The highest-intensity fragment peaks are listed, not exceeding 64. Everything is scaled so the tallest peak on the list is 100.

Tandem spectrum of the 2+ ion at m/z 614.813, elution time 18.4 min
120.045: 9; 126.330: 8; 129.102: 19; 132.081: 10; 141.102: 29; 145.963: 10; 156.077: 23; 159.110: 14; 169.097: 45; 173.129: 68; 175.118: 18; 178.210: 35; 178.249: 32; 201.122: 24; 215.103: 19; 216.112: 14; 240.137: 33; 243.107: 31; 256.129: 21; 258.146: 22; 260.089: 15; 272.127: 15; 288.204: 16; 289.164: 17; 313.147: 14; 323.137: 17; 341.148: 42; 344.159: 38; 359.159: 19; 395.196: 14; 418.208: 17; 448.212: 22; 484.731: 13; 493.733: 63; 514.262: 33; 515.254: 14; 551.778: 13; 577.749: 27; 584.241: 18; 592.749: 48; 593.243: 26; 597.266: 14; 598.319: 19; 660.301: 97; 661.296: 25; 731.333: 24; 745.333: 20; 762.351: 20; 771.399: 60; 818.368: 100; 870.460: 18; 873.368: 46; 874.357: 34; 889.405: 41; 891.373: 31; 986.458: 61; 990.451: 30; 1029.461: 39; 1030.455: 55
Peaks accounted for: 156.077 [y1], 243.107 [y2], 344.159 [y3], 514.262 [y5], 771.399 [y8], 870.460 [y9], 215.103 [b2], 272.127 [b3], 359.159 [b4], 515.254 [b6], 341.148 [b4-H2O]
Best hit: VDGSVGTVGITSH, secure, 99%
Modifications: none | Calculated mass: 1227.6095 Da | Cleavages seen: 9 of 12 | Protein match: Uncharacterized protein (I4F81_004963, A0ACC3BXF7) | Position in protein: 63-75 | Specificity: one end was not made by the enzyme

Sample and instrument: Sample organism: Pyropia haitanensis. The sample: material: thalli; treatment: desiccation to 5% relative water content. Protease for the digest: trypsin. Fragment spectra were generated by HCD and measured on Orbitrap Fusion Lumos.